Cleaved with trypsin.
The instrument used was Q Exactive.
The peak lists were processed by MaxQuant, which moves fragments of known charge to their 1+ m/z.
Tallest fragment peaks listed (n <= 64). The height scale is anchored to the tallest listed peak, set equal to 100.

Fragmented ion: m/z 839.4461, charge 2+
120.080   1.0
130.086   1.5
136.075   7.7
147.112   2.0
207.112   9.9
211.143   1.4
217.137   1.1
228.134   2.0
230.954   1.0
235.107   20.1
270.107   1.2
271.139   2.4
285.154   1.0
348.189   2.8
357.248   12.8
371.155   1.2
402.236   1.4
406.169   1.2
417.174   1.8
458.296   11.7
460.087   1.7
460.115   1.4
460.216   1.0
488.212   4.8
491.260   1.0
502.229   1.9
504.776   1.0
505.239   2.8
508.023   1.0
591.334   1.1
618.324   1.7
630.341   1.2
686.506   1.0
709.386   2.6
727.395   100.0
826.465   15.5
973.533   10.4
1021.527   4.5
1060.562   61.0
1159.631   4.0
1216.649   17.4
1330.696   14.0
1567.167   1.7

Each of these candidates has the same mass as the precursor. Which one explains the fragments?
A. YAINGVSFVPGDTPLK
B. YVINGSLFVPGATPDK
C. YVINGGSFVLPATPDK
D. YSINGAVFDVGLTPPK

Option A: YAINGVSFVPGDTPLK.

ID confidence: 99%
Peaks accounted for: 147.112 -> y1, 357.248 -> y3, 458.296 -> y4, 630.341 -> y6, 727.395 -> y7, 826.465 -> y8, 973.533 -> y9, 1060.562 -> y10, 1159.631 -> y11, 1216.649 -> y12, 1330.696 -> y13, 235.107 -> b2, 348.189 -> b3, 618.324 -> b6, 130.086 -> y1-NH3, 709.386 -> y7-H2O, 502.229 -> b5-NH3, 207.112 -> a2, 211.143 -> int(PL), 228.134 -> int(IN), 270.107 -> int(PGD), 271.139 -> int(NGV), 285.154 -> int(ING), 371.155 -> int(PGDT), 120.080 -> F immonium, 136.075 -> Y immonium